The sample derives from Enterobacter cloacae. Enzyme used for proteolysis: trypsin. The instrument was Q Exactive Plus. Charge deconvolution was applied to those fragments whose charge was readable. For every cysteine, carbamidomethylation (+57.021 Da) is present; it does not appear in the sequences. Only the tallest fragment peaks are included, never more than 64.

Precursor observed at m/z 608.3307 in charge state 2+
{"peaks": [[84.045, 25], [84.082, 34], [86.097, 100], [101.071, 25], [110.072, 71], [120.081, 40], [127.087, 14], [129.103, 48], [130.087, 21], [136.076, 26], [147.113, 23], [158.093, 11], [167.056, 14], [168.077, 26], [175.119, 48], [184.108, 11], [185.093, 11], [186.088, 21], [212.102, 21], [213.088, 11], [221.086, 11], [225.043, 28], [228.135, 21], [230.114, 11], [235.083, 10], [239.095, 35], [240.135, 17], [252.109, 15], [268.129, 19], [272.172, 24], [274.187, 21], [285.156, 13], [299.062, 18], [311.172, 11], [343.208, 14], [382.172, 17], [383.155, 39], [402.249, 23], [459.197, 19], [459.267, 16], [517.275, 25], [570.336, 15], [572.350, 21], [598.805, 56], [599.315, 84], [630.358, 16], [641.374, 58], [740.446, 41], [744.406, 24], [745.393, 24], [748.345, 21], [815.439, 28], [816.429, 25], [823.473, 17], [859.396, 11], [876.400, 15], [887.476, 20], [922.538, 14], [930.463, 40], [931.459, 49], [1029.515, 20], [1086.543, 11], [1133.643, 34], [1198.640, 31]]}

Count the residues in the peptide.
Residues: 11.

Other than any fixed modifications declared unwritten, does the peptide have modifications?
Yes. The peptide carries the following: oxidation on M4.

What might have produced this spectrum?
- QTVM[+15.9949]VANLAPR - 0.99

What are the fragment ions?
* 84.045 = Q-NH3 immonium
* 86.097 = L/I immonium
* 101.071 = a(1)+
* 158.093 = y(1)-NH3+
* 175.119 = y(1)+
* 212.102 = b(2)-H2O+
* 213.088 = b(2)-NH3+
* 230.114 = b(2)+
* 272.172 = y(2)+
* 285.156 = internal-VAN
* 311.172 = b(3)-H2O+
* 343.208 = y(3)+
* 459.197 = b(4)-NH3+
* 570.336 = y(5)+
* 641.374 = y(6)+
* 740.446 = y(7)+
* 887.476 = y(8)+

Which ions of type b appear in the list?
b2.

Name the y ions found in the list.
y1, y2, y3, y5, y6, y7 and y8.

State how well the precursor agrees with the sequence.
By calculation the m/z is 608.3293, which means an error of +2.2 ppm.

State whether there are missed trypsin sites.
No missed cleavages.